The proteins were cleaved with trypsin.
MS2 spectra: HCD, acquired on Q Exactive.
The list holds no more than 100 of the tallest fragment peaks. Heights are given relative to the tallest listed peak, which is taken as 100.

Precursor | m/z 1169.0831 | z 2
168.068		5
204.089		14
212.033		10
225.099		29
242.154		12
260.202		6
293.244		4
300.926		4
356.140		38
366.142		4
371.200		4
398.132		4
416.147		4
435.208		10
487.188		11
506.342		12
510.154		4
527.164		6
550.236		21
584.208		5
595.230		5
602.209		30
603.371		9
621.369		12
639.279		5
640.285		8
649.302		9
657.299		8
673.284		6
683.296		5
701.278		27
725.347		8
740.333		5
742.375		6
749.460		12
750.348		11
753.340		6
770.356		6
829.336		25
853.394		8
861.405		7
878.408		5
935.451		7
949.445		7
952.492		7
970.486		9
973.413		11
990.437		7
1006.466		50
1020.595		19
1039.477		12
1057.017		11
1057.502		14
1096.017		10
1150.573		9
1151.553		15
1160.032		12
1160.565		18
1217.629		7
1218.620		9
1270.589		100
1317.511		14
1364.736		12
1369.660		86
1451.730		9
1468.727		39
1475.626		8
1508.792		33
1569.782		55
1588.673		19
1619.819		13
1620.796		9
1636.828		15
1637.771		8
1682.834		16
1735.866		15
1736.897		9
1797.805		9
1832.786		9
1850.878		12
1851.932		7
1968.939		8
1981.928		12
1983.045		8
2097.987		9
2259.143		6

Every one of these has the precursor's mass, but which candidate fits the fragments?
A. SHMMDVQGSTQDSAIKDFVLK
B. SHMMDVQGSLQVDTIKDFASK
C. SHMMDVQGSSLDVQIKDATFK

Answer: A (SHMMDVQGSTQDSAIKDFVLK). Tally of matched b and y ions: 18 for A, 12 for B and 11 for C.

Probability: 0.99
Annotated peaks: 506.34 y4+; 621.37 y5+; 749.46 y6+; 1020.60 y9+; 1364.74 y12+; 1508.79 y14+; 1636.83 y15+; 1057.02 y19++; 225.10 b2+; 356.14 b3+; 487.19 b4+; 602.21 b5+; 701.28 b6+; 829.34 b7+; 1317.51 b12+; 1588.67 b15+; 1039.48 b19++; 1096.02 b20++; 1619.82 y15-NH3+; 673.28 a6+; 1160.57 p-NH3++